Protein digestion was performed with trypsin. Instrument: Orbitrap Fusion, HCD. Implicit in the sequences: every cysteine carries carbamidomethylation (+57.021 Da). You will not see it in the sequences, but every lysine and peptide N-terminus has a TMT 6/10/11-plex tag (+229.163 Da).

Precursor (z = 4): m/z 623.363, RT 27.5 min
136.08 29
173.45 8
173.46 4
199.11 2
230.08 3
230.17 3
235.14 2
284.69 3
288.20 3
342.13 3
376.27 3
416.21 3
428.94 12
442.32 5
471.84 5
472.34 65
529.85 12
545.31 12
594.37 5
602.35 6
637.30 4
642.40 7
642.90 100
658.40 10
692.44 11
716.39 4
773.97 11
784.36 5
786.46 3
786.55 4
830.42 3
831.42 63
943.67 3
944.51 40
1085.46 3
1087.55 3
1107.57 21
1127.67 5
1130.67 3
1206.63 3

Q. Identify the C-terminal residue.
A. Lysine, symbol K.

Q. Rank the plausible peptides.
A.
- VLCGGDIYVPEDPKLK (confident)

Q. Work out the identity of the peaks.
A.
ion	m/z
immonium Y	136.08
GGD internal	230.08
tag ion	230.17
PED internal	342.13
y1	376.27
y7³⁺	428.94
b2	442.32
y4²⁺	472.34
y5²⁺	529.85
y6²⁺	594.37
b3	602.35
y7²⁺	642.90
y8²⁺	692.44
b5	716.39
y9²⁺	773.97
b6	831.42
y4	943.67
b7	944.51
b8	1107.57
b9	1206.63
Probable co-eluting peptide: DSLLQDGEFSM(+15.99)DLR (3+), giving y2 288.20, b3 545.31, y5 637.30, b4 658.40, y6 784.36, b5 786.46, y9 1085.46, b8 1087.55